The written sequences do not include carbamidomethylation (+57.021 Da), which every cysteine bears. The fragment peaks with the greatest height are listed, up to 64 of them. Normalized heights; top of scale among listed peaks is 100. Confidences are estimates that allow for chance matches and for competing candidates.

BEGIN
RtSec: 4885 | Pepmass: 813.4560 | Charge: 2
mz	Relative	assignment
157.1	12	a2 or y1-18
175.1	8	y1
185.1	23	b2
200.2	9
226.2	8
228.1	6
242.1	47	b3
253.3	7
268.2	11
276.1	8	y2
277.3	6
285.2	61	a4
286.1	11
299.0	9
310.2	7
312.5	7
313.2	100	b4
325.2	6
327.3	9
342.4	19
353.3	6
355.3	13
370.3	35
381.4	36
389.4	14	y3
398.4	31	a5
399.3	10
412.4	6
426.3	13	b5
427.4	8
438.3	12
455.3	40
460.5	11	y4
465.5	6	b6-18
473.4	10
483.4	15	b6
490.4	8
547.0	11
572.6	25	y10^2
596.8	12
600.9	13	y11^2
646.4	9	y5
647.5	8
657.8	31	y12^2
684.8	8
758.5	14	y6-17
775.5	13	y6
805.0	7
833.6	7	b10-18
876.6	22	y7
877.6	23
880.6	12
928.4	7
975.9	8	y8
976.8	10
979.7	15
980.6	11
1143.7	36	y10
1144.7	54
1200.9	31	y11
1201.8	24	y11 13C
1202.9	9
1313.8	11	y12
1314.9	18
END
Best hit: IAGALGPAVTEWAITR
ID confidence: high, 99%
Modified residues: none; Molecular formula: C74H120N20O21; Error: +2.3 ppm; Matched intensity: 54%; Bond coverage: 13 of 15; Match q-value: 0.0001; Stretches of unproven order: I1-A2, P7-A8

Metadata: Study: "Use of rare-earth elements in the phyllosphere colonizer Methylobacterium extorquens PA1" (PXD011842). Organism: Methylorubrum extorquens PA1. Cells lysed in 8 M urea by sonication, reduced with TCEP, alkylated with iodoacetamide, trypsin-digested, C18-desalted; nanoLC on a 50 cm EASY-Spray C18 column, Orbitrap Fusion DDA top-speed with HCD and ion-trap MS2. Sample details: strain: PA1; material: bacterial cells. Digest: trypsin. Note that the data were acquired on Orbitrap Fusion with HCD fragmentation. Fragments were measured at unit resolution, so match them within 0.5 m/z.